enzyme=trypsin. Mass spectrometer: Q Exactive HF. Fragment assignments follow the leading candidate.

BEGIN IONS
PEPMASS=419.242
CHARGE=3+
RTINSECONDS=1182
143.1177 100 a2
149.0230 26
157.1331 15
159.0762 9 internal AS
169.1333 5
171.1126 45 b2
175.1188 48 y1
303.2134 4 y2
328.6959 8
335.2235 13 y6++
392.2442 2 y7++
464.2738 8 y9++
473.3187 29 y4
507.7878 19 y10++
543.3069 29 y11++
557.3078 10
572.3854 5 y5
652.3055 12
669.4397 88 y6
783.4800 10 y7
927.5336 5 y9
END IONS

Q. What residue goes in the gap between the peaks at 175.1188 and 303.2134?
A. Gap of 128.0946 observed, consistent with residue mass 128.0950 for lysine (K).

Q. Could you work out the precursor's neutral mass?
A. Result 1254.704 Da; calc: (m/z − 1.00728) × 3.

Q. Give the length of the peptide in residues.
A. Residues: 13.

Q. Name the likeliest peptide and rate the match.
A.
1. AVASGSNPVGLKR	99%

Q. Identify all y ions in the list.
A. y1, y2, y4, y5, y6, y7, y9, y10 and y11.

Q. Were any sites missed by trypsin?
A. Missed cleavages: 1; C-terminal to K12.

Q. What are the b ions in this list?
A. b2.